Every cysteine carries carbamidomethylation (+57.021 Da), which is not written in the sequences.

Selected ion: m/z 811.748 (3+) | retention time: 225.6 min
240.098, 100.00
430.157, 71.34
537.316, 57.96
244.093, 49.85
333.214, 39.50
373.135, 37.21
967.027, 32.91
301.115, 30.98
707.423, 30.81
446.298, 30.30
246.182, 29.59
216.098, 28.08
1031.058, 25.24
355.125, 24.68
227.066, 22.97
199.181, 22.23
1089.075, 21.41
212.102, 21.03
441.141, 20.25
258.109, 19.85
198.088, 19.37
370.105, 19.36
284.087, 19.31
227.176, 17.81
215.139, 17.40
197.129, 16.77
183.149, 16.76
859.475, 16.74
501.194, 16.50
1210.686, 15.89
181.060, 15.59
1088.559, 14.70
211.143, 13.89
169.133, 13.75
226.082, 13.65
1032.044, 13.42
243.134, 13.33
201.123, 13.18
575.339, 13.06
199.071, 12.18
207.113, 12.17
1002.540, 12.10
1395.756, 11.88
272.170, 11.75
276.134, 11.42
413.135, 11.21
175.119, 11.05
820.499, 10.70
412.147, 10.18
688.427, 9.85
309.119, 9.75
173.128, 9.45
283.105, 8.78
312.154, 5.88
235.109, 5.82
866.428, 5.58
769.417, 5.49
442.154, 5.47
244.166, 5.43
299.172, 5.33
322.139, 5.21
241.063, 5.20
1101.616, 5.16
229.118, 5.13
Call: (ac)-SQDGASQFQEVIRQELELSVK
Confidence: very high
PTMs: acetylation on the N-terminus
Calculated monoisotopic mass: 2432.2183 Da
Matched intensity: 58%
Backbone bonds with an ion: 11 of 20
Protein: UTP--glucose-1-phosphate uridylyltransferase (UGP2, Q16851)
Protein positions: 13-33
Residues whose order the peaks leave open: S1-Q2, S6-Q7, F8-I12, R13-E15, V20-K21
What each peak is: 173.128 -> int(LS-28), 198.088 -> int(SQ-18), 201.123 -> int(LS), 215.139 -> y4-17^2, 216.098 -> int(SQ), 229.118 -> int(EV), 240.098 -> b2-18, 243.134 -> int(EL), 244.093 -> int(QD), 246.182 -> y2, 258.109 -> b2, 276.134 -> int(QF), 301.115 -> int(QDG), 333.214 -> y3, 355.125 -> b3-18, 373.135 -> b3, 412.147 -> b4-18, 413.135 -> b4-17, 430.157 -> b4, 446.298 -> y4, 501.194 -> b5, 575.339 -> y5, 688.427 -> y6, 859.475 -> y14^2, 967.027 -> y16^2, 1002.540 -> y17^2, 1031.058 -> y18^2, 1088.559 -> y19^2, 1101.616 -> y9

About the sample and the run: The sample analysed here came from Homo sapiens. The sample: material: cell line; strain: HEYA8. Precursors were fragmented using HCD.